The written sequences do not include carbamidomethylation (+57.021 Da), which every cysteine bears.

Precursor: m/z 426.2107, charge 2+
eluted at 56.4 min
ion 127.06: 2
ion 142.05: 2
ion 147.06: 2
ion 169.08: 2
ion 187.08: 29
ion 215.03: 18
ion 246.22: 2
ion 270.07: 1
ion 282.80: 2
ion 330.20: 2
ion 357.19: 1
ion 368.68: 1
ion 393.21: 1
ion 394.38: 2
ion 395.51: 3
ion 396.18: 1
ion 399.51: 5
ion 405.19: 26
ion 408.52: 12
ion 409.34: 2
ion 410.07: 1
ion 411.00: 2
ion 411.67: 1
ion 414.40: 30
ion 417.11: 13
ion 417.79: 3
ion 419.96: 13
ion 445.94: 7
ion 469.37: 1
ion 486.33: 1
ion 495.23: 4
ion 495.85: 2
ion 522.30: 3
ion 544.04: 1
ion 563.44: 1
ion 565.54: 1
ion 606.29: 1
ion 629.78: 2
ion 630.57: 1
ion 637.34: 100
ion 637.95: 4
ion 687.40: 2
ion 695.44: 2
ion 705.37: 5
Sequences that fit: {"DVDEFVK": "very strong, 99%"}
Formula: C38H58N8O14 | Monoisotopic mass: 850.4072 Da | Mass error: -0.5 ppm | Explained intensity: 54% | Bonds covered: 3 of 6 | Organism: Bacillus subtilis | Order not shown by the fragments: D1-V2, E4-V6
Fragment assignments: 637.34 [y5]; 187.08 [a2]; 215.03 [b2]; 417.11 [parent-H2O++]; 705.37 [b6]; 522.30 [y4]; 147.06 [y1]

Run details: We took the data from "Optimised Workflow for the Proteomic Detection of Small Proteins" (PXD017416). Taxon: Bacillus subtilis subsp. subtilis str. 168. Recorded for this sample: strain: 168 trp+; material: cells; extract: Lys-C digest; method: LTQ Orbitrap Elite, CID. Tandem mass spectra were obtained by CID. MS2 resolution: low (0.5 m/z tolerance).